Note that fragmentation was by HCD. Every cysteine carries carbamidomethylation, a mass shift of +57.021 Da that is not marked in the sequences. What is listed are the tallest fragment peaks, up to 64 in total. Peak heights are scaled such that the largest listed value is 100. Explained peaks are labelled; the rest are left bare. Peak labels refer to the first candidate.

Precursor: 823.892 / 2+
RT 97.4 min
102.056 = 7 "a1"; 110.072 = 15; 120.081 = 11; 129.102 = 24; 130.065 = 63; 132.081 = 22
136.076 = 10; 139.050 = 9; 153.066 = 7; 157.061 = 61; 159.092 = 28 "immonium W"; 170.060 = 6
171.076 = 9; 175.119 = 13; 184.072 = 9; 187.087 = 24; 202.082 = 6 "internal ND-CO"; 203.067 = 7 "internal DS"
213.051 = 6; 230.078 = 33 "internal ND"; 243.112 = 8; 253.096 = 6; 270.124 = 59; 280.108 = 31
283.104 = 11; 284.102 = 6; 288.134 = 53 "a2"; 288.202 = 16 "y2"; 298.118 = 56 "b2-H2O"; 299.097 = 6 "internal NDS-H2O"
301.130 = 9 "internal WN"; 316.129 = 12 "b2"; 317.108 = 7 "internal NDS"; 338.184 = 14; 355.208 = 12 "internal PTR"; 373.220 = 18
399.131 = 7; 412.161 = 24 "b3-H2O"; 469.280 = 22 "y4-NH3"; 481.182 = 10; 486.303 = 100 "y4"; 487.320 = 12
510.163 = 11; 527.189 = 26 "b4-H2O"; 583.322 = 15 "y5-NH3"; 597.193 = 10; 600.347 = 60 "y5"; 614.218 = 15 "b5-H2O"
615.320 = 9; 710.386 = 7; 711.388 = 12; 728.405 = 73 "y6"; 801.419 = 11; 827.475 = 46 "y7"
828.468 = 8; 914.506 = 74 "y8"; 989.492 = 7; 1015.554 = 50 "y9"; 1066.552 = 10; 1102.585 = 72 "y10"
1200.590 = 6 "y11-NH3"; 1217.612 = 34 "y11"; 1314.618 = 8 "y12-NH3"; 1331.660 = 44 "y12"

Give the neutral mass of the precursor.
Take the m/z, subtract 1.00728, multiply what remains by 2, and you get 1645.769 Da.

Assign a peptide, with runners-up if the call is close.
EWNDSTSVQNPTRL
P(correct): 0.99
Alternatives: none